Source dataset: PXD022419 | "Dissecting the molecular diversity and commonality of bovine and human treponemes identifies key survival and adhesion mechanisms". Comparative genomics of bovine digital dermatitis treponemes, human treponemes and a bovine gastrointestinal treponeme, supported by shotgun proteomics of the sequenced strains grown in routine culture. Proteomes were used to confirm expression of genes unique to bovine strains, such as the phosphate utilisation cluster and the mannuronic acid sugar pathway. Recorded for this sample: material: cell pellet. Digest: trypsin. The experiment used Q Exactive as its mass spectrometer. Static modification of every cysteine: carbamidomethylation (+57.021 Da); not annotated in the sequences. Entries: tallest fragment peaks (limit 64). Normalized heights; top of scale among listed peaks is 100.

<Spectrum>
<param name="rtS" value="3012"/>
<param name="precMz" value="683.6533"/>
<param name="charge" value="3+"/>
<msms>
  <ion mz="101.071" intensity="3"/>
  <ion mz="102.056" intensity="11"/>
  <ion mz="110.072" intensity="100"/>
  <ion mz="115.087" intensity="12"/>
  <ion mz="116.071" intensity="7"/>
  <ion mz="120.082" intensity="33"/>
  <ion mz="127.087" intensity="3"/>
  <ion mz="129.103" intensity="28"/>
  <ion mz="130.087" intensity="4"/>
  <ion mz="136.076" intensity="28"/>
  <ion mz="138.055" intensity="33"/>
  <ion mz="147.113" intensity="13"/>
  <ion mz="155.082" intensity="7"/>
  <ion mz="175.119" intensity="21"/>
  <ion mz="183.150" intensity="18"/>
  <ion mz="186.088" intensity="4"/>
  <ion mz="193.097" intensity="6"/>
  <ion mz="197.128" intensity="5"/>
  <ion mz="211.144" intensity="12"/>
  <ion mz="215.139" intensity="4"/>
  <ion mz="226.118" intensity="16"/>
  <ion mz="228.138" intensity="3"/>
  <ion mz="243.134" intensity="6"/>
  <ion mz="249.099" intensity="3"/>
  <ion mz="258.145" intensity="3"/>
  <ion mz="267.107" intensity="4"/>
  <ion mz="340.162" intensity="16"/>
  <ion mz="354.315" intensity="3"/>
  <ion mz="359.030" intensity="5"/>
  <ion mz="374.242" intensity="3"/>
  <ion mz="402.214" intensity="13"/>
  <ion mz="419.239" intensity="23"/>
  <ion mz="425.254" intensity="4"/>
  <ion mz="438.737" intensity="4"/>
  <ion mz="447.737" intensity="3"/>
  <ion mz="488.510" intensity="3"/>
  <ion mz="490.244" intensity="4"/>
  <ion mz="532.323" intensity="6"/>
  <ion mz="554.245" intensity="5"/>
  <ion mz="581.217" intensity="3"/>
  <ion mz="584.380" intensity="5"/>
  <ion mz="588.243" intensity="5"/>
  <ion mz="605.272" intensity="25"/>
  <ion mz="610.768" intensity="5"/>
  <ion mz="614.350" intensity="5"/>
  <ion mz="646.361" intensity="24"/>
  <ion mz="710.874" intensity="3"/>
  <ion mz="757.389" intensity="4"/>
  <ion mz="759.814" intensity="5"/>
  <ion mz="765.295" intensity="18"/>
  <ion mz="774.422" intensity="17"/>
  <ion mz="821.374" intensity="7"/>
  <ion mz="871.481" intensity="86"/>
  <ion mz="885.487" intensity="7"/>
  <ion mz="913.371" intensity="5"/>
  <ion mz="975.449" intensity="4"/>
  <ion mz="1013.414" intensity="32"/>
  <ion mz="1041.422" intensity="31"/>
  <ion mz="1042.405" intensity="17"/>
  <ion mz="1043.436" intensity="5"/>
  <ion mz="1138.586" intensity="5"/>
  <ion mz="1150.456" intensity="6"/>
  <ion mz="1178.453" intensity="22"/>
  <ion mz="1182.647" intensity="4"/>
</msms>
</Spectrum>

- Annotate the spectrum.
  [(175.12, "y1 +R"), (419.24, "y3 +PF"), (532.32, "y4 +I"), (646.36, "y5 +N"), (774.42, "y6 +Q"), (871.48, "y7 +P"), (490.24, "b4"), (605.27, "b5 +D"), (765.30, "b6 +C"), (1041.42, "b8 +FE"), (1178.45, "b9 +H"), (402.21, "y3-NH3"), (757.39, "y6-NH3"), (588.24, "b5-NH3"), (581.22, "b9-NH3^2"), (1013.41, "a8"), (183.15, "int(IP-CO)"), (211.14, "int(IP)"), (226.12, "int(PQ)"), (249.10, "int(EH-H2O)"), (267.11, "int(EH)"), (340.16, "int(PQN)"), (101.07, "immonium Q"), (102.06, "immonium E"), (110.07, "immonium H"), (120.08, "immonium F")]

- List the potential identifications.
  RGFEDCFEHPQNIPFR
Estimated confidence: very high, 99%

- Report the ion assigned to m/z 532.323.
  Peak m/z 532.323 -> y4: the last 4 residues (IPFR), charge 1+.

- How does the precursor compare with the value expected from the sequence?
  theoretical_mz=683.6514; error=+2.8 ppm.

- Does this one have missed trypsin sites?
  1; cleavage was missed after R1.

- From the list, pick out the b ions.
  b4, b5, b6, b8 and b9.